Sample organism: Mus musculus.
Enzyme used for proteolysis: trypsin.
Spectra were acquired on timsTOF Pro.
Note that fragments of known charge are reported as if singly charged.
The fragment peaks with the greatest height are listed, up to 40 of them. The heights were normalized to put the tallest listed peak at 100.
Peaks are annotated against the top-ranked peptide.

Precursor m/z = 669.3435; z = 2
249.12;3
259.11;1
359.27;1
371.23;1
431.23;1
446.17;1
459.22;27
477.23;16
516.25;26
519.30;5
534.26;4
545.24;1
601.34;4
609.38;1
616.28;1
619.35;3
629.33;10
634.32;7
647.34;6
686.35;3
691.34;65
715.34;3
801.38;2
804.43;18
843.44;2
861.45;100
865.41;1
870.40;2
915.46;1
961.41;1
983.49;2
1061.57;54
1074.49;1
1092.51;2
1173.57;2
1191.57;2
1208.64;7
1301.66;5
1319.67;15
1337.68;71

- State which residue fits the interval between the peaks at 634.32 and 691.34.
  Observed difference: 57.02. Matching residue: glycine (G). Residue mass: 57.02.

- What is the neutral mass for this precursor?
  The calculation (m/z − 1.00728) × 2 returns 1336.672 Da.

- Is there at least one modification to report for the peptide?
  Yes. Present: lactylation on K3 and carbamidomethylation on C8.

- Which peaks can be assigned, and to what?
  359.27,y3
519.30,y4
634.32,y5
691.34,y6
804.43,y7
861.45,y8
431.23,y8^2+
1061.57,y9
1208.64,y10
477.23,b3
534.26,b4
647.34,b5
1092.51,b9
1191.57,b10
843.44,y8-18
259.11,b2-18
459.22,b3-18
516.25,b4-18
629.33,b5-18
686.35,b6-18
801.38,b7-18
961.41,b8-18
1074.49,b9-18
1173.57,b10-18
249.12,a2
619.35,a5
1337.68,parent
371.23,internal K(lac)GL
446.17,internal LGDC(cam)

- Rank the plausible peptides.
  EFK(lac)GLGDC(cam)LVK (fairly high, 90%)

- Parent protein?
  ADP/ATP translocase 2 (Slc25a5, P51881), residues 153 to 163.

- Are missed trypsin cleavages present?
  No missed sites.